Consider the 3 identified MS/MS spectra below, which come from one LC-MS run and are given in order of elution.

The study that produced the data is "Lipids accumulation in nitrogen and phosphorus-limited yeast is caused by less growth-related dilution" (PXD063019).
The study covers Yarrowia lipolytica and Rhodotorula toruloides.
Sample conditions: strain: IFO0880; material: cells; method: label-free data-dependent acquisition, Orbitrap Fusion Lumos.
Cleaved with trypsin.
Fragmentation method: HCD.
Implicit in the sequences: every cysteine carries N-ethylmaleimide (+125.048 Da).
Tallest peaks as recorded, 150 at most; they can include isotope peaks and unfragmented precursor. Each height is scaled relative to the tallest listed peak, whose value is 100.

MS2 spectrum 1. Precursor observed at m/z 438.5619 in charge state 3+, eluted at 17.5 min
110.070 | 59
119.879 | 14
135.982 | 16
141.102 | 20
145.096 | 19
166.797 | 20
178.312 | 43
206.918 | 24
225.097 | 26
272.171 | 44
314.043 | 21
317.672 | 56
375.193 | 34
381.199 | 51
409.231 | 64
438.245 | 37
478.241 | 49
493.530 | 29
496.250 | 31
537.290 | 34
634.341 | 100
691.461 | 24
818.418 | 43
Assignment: TAHSVPSPQHPR
Match confidence: high, 90%
Lower-ranked matches: none
Modifications: none
Theoretical neutral mass: 1312.6636 Da
Matched intensity: 67%
Backbone bonds with an ion: 6 of 11
Peaks accounted for:
  110.070 immonium H
  145.096 a2
  225.097 HS internal
  272.171 y2
  317.672 y5++
  381.199 y10+++
  409.231 y3
  478.241 b5-H2O
  496.250 b5
  537.290 y4
  634.341 y5
  818.418 y7

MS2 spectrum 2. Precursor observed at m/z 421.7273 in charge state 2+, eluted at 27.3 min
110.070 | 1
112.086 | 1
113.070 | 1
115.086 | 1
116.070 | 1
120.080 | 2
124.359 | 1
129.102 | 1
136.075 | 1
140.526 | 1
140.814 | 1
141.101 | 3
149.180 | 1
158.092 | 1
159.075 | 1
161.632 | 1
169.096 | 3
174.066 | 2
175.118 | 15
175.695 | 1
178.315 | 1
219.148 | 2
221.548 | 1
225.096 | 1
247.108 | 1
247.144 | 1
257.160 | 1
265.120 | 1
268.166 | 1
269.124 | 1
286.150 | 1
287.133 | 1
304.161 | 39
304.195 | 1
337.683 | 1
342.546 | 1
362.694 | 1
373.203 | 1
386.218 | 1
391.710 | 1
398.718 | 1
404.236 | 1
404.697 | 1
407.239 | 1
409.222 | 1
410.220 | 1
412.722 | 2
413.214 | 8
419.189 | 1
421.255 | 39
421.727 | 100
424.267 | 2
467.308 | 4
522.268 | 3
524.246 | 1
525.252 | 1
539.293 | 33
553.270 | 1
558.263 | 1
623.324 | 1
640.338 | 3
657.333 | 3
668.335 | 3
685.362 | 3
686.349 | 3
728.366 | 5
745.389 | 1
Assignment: PAVRDER
Match confidence: very high, 99%
Lower-ranked matches: none
Modifications: none
Theoretical neutral mass: 841.4406 Da
Matched intensity: 74%
Backbone bonds with an ion: 6 of 6
Peaks accounted for:
  112.086 immonium R-NH3
  141.101 a2
  158.092 y1-NH3
  169.096 b2
  175.118 y1
  268.166 b3
  286.150 y2-H2O
  287.133 y2-NH3
  304.161 y2
  337.683 y5++
  373.203 y6++
  407.239 b4-NH3
  412.722 precursor-H2O++
  413.214 precursor-NH3++
  419.189 y3
  421.727 precursor++
  424.267 b4
  522.268 b5-NH3
  539.293 b5
  558.263 y4-NH3
  640.338 a6
  657.333 y5-NH3
  668.335 b6
  728.366 y6-NH3
  745.389 y6

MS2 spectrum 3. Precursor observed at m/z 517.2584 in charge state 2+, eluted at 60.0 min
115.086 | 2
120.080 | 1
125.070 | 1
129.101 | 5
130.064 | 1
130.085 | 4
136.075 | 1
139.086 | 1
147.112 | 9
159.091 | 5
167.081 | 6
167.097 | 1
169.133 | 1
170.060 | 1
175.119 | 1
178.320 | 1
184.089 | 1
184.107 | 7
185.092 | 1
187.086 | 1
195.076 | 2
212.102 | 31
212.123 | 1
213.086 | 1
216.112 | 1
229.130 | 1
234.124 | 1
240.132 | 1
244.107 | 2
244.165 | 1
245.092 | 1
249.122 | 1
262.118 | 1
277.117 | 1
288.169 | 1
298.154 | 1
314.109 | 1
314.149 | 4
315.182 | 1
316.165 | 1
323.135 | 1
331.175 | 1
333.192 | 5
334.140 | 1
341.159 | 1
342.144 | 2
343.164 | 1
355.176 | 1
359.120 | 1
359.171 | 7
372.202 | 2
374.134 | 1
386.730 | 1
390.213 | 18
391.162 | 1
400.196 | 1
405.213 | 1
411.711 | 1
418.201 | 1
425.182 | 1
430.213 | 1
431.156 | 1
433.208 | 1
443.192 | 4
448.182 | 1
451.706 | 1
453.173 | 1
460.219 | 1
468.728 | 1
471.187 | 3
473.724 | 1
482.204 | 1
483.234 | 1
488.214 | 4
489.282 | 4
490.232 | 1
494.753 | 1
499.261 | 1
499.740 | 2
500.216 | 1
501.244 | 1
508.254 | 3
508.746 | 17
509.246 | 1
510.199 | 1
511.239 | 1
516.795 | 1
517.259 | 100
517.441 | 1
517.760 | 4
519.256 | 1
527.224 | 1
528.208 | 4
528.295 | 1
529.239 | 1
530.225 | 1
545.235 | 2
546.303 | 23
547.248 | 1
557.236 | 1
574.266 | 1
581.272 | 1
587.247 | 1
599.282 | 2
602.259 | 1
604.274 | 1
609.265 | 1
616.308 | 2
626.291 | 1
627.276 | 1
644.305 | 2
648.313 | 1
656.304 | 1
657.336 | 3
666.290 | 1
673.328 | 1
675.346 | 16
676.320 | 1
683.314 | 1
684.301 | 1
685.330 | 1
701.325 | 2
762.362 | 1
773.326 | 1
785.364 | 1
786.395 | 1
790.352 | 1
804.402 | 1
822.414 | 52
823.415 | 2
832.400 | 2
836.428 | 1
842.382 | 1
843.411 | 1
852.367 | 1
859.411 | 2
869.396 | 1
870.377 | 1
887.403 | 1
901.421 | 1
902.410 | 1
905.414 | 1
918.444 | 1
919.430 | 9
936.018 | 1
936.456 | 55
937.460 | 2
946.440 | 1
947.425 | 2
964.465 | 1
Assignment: PNFEGVGWK
Match confidence: very high, 99%
Lower-ranked matches: none
Modifications: none
Theoretical neutral mass: 1032.5029 Da
Matched intensity: 87%
Backbone bonds with an ion: 8 of 8
Peaks accounted for:
  120.080 immonium F
  129.101 y1-H2O
  130.085 y1-NH3
  147.112 y1
  159.091 immonium W
  184.107 a2
  195.076 b2-NH3
  212.102 b2
  216.112 GW-CO internal
  234.124 NF-CO internal
  244.107 GW internal
  249.122 FE-CO internal
  262.118 NF internal
  277.117 FE internal
  315.182 y2-H2O
  316.165 y2-NH3
  331.175 a3
  333.192 y2
  334.140 FEG internal
  341.159 b3-H2O
  342.144 b3-NH3
  343.164 EGVG internal
  359.171 b3
  372.202 y3-H2O
  390.213 y3
  391.162 NFE internal
  400.196 GVGW internal
  411.711 y7++
  433.208 FEGV internal
  448.182 NFEG internal
  460.219 y8-NH3++
  468.728 y8++
  471.187 b4-NH3
  488.214 b4
  489.282 y4
  508.254 precursor-H2O++
  508.746 precursor-NH3++
  509.246 precursor-NH3++ iso1
  517.259 precursor++
  517.760 precursor++ iso1
  527.224 b5-H2O
  528.208 b5-NH3
  545.235 b5
  546.303 y5
  616.308 a6
  626.291 b6-H2O
  627.276 b6-NH3
  644.305 b6
  657.336 y6-H2O
  673.328 a7
  675.346 y6
  683.314 b7-H2O
  684.301 b7-NH3
  701.325 b7
  804.402 y7-H2O
  822.414 y7
  823.415 y7 iso1
  859.411 a8
  869.396 b8-H2O
  870.377 b8-NH3
  887.403 b8
  918.444 y8-H2O
  919.430 y8-NH3
  936.456 y8
  937.460 y8 iso1